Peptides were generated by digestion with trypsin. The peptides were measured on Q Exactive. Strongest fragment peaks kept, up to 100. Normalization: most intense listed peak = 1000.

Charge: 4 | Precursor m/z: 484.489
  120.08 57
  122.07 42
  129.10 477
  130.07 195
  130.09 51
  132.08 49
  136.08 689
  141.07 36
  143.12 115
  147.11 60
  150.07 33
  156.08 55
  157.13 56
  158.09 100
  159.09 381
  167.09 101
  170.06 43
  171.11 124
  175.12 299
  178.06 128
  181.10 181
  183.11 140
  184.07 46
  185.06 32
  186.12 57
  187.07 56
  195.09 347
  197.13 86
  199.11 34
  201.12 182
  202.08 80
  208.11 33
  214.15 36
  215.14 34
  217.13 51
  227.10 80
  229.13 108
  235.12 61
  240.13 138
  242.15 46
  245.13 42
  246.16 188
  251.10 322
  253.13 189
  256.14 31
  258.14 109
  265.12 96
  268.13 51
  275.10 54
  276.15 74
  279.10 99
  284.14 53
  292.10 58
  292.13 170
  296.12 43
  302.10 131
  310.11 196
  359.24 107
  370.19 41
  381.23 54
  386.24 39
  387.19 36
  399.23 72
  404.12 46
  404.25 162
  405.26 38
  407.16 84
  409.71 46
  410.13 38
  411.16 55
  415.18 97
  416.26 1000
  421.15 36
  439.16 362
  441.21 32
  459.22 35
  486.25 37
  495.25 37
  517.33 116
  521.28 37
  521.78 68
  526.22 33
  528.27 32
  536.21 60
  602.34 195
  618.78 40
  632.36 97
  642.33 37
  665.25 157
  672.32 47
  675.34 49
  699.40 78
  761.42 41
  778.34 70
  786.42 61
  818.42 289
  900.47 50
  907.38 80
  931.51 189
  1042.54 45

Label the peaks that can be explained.
175.12 y1 | 246.16 y2 | 359.24 y3 | 416.26 y4 | 602.34 y5 | 699.40 y6 | 786.42 y7 | 900.47 y8 | 195.09 b2 | 310.11 b3 | 439.16 b4 | 536.21 b5 | 665.25 b6 | 778.34 b7 | 907.38 b8 | 618.78 b11 2+ | 158.09 y1-NH3 | 229.13 y2-NH3 | 399.23 y4-NH3 | 292.10 b3-H2O | 421.15 b4-H2O | 167.09 a2 | 411.16 a4 | 242.15 int. GLA | 459.22 int. EKNS | 159.09 imm W

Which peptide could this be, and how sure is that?
GHDEPEIEKNSPWGLAR
Confidence: secure

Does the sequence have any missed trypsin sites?
1 missed: after K9.